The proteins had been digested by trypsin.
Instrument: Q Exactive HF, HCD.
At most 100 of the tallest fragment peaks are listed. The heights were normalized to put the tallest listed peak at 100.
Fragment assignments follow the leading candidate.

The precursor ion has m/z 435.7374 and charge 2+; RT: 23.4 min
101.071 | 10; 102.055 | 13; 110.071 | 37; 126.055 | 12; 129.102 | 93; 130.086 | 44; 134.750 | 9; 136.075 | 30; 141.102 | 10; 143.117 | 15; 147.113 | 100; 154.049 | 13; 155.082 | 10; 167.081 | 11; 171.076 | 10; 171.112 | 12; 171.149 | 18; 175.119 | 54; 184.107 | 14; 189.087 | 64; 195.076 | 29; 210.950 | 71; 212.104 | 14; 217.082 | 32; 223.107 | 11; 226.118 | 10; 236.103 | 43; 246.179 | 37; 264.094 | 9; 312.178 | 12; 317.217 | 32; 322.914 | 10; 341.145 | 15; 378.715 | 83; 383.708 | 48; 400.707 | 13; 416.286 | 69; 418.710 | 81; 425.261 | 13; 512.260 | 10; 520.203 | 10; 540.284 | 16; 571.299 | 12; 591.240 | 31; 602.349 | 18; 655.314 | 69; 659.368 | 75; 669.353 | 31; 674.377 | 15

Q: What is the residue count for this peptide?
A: Its length is 9 residues.

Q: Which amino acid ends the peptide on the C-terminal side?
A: K, that is, lysine.

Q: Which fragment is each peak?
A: 147.11 -> y1 | 246.18 -> y2 | 317.22 -> y3 | 416.29 -> y4 | 602.35 -> y6 | 659.37 -> y7 | 378.72 -> y8^2 | 212.10 -> b2 | 129.10 -> y1-H2O | 130.09 -> y1-NH3 | 195.08 -> b2-NH3 | 184.11 -> a2 | 226.12 -> int PGA | 341.15 -> int PGAD

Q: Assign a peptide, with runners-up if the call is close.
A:
- NPGADVAVK, 0.99